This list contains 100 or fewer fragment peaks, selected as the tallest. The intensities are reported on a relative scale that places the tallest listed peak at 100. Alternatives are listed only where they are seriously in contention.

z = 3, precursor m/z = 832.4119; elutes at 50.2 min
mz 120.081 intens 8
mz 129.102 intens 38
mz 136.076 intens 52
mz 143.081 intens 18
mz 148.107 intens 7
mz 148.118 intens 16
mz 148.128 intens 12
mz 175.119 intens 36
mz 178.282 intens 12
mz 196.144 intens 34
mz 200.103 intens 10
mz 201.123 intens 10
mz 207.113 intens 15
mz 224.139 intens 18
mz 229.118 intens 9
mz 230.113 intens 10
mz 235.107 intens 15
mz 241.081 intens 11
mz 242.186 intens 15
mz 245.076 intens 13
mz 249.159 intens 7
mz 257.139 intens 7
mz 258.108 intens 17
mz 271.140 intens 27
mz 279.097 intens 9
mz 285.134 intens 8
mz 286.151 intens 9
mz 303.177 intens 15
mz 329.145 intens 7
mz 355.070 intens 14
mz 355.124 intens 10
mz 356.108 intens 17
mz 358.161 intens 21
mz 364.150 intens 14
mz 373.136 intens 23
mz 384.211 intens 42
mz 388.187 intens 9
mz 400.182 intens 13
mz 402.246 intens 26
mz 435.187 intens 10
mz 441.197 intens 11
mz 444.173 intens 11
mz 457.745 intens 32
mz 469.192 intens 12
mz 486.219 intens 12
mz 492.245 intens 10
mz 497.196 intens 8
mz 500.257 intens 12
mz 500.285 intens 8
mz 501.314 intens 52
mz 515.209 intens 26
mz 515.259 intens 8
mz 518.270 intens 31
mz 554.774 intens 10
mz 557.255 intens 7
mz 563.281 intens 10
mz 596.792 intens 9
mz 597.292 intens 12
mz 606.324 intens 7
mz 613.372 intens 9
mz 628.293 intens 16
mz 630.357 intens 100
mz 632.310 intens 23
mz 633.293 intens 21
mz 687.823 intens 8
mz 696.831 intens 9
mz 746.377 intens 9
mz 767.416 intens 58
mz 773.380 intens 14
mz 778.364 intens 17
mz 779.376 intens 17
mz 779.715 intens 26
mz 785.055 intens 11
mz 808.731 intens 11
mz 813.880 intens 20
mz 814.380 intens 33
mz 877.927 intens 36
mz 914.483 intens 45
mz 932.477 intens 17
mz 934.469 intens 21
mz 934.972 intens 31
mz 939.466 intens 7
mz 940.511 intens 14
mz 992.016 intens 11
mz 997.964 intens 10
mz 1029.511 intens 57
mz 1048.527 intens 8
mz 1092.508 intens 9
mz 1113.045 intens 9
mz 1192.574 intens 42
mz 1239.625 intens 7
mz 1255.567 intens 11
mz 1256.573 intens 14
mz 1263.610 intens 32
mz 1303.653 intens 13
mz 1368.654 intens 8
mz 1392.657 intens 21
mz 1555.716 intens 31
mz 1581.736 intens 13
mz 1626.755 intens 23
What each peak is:
- 175.119: y1
- 303.177: y2
- 402.246: y3
- 501.314: y4
- 630.357: y5
- 767.416: y6
- 384.211: y6^2
- 914.483: y7
- 457.745: y7^2
- 1029.511: y8
- 515.259: y8^2
- 1192.574: y9
- 596.792: y9^2
- 1263.610: y10
- 632.310: y10^2
- 1392.657: y11
- 696.831: y11^2
- 1555.716: y12
- 778.364: y12^2
- 1626.755: y13
- 813.880: y13^2
- 877.927: y14^2
- 934.469: y15^2
- 1048.527: y17^2
- 1113.045: y18^2
- 785.055: y19^3
- 808.731: y20^3
- 143.081: b2
- 271.140: b3
- 400.182: b4
- 515.209: b5
- 628.293: b6
- 940.511: b9
- 1303.653: b12
- 1581.736: b14
- 997.964: b17^2
- 286.151: y2-17
- 687.823: y11-18^2
- 497.196: b5-18
- 200.103: int AQ
- 201.123: int DI-28
- 207.113: int AY-28
- 229.118: int DI
- 230.113: int QE-28
- 235.107: int AY
- 242.186: int LK
- 245.076: int ED
- 257.139: int FH-28
- 258.108: int QE
- 279.097: int YD
- 285.134: int FH
- 329.145: int AQE
- 355.124: int QED-18
- 358.161: int EDI
- 364.150: int AYE
- 373.136: int QED
- 435.187: int AYEA
- 444.173: int AQED
- 486.219: int QEDI
- 492.245: int KAYE
- 120.081: imm. F
- 136.076: imm. Y
- 597.292: y9^2 M+1
- 814.380: y13^2 M+1
- 934.972: y15^2 M+1
Peptide: AAQEDILKAYEAYDFHEVVQR
Certainty: 99%
Mods: none
Theoretical neutral mass: 2494.2129 Da
Precursor mass error: +0.4 ppm
Share of listed intensity explained: 74%
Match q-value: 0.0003
Source protein: Isoleucine--tRNA ligase (ileS, Q8XA49)
Residues: 694-714
Organism: Escherichia coli

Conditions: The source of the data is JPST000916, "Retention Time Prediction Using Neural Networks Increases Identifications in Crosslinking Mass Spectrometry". Sample organism: Escherichia coli. Sample details: material: Fanconi anaemia monoubiquitin ligase complex; extract: SCX fractionation; fraction: SCX 25 to 28. Protease used: trypsin. Recorded on Q Exactive.